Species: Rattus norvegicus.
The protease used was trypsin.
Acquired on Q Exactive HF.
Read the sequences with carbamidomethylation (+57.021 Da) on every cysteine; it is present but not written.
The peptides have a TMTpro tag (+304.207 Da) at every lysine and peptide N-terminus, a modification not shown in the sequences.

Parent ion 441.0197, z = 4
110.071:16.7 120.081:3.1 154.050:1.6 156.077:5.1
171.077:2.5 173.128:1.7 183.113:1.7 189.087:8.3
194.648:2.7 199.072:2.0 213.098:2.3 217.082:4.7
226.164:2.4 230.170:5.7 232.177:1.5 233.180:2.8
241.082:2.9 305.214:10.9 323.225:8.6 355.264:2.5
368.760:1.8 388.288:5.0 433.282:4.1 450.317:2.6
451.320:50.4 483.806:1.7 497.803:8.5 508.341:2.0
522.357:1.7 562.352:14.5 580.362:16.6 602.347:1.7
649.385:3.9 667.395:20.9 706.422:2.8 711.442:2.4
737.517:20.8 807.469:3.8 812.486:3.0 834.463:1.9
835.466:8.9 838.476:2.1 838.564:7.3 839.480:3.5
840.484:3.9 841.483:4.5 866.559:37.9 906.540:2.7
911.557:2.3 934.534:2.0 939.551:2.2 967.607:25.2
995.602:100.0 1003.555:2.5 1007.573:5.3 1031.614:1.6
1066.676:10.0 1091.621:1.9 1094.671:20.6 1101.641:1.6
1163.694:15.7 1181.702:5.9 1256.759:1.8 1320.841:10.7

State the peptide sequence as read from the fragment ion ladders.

A precursor at m/z 441.0197 with charge 4+ means a neutral mass of 1760.050 Da.

The y series goes from the C-terminus, and its starting value is water plus a proton (19.018):
y1 451.320: +432.302 = K(+304.21)
y2 580.362: +129.042 = E
y3 667.395: +87.033 = S
Remainder from the last y ion to MH+: 1093.66 = unidentified residues

The b series is read from the N-terminus and starts from a proton (1.007):
b1 737.517: +736.510 = K(+304.21) with the terminal +304.21
b2 866.559: +129.042 = E
b3 995.602: +129.043 = E
b4 1094.671: +99.069 = V
b5 1181.702: +87.031 = S
From the end of the b ladder to the whole peptide (MH+, less water): 561.34 = possibly E + K(+304.21) (order not shown)

The match is KEEVSEK (calculated mass 1760.050 Da).

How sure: 99%
Fragment ions:
- y1, 451.320
- y1^2+, 226.164
- y2, 580.362
- y3, 667.395
- b1, 737.517
- b2, 866.559
- b3, 995.602
- b4, 1094.671
- b5, 1181.702
- y2-18, 562.352
- y3-18, 649.385
- b5-18, 1163.694
- a2, 838.564
- a3, 967.607
- a4, 1066.676
- internal-SE-28, 189.087
- internal-SE-18, 199.072
- internal-SE, 217.082
- whole tag, 305.214